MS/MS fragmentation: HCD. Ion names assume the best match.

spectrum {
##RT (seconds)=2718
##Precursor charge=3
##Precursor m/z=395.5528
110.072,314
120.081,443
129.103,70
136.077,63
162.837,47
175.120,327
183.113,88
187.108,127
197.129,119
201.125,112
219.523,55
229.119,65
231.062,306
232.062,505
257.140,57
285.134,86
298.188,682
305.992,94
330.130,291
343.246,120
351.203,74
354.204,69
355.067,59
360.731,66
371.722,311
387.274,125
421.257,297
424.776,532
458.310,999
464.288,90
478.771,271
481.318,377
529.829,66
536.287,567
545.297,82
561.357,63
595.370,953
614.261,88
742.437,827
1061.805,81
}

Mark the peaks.
175.120 -> y1; 387.274 -> y3; 458.310 -> y4; 595.370 -> y5; 298.188 -> y5 2+; 742.437 -> y6; 371.722 -> y6 2+; 421.257 -> y7 2+; 478.771 -> y8 2+; 536.287 -> y9 2+; 229.119 -> b2; 201.125 -> a2; 231.062 -> internal-DD; 257.140 -> internal-FH-CO; 285.134 -> internal-FH; 330.130 -> internal-DDV; 110.072 -> imm(H); 120.081 -> imm(F)

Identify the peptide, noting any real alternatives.
IDDVFHALVR
Est. probability: 99%
Close rivals: none in contention

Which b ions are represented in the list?
b2.